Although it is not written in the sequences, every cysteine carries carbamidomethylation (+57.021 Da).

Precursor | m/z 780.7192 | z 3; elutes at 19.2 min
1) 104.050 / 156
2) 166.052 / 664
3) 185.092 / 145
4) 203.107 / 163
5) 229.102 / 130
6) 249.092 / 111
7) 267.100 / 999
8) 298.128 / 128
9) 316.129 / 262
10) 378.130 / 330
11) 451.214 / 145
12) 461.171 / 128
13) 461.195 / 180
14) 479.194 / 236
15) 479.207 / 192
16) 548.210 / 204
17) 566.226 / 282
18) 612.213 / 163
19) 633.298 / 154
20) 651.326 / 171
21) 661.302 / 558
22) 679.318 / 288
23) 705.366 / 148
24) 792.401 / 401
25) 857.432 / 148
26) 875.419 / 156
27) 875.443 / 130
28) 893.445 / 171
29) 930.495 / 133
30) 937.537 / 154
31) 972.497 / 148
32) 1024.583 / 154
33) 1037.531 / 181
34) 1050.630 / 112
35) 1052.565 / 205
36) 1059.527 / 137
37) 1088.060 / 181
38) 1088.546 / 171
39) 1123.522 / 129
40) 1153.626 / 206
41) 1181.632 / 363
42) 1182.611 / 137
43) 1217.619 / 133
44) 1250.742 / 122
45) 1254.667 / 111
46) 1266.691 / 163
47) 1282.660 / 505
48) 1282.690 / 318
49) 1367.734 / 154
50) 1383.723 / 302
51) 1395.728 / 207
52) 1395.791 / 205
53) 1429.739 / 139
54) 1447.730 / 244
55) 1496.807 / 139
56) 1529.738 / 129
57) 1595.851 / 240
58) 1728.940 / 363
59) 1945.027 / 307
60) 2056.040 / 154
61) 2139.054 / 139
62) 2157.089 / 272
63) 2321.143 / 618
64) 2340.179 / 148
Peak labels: y1 +M(+15.99) = 166.05, y2 +T = 267.10, y5 +SEE = 612.21, y9 = 1123.52, y12 +PNI = 1447.73, b2 +SP = 185.09, b3 +M = 316.13, b4 +Y = 479.19, b5 +S = 566.23, b6 +I = 679.32, b7 +I = 792.40, b8 +T = 893.45, b11 +PNI = 1217.62, b15 = 1728.94, b17 +SE = 1945.03, b18 2+ +E = 1037.53, b19 2+ +T = 1088.06, y2-H2O = 249.09, y3-H2O = 378.13, y9-CH4SO = 1059.53, y18-NH3 = 2139.05, b3-H2O = 298.13, b5-H2O = 548.21, b6-H2O = 661.30, b8-H2O = 875.44, b9-H2O = 972.50, b18-H2O = 2056.04, b19-H2O = 2157.09, int. PM = 229.10, int. PMYSII = 705.37, immonium M = 104.05
Sequence: SPMYSIITPNILRLESEETM(+15.99)
Match probability: 99%
Mods: oxidation on M20
Molecular formula: C101H166N24O35S2
Theoretical neutral mass: 2339.1389 Da
Error: -1.3 ppm
Cleavages seen: 12 of 19
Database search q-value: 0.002
Source protein: Complement C3 (C3, P01024)
Location: 23-42
Taxon: Homo sapiens
Neutral mass: 2339.136 Da

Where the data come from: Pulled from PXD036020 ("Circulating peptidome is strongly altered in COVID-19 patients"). Species: Homo sapiens. Experimental condition: material: citrate plasma; extract: peptides (anion exchange enrichment, C18 SPE); clinical group: SARS-CoV-2 negative control. The peptides were analyzed without enzymatic digestion. Instrument for these spectra: Q Exactive Plus.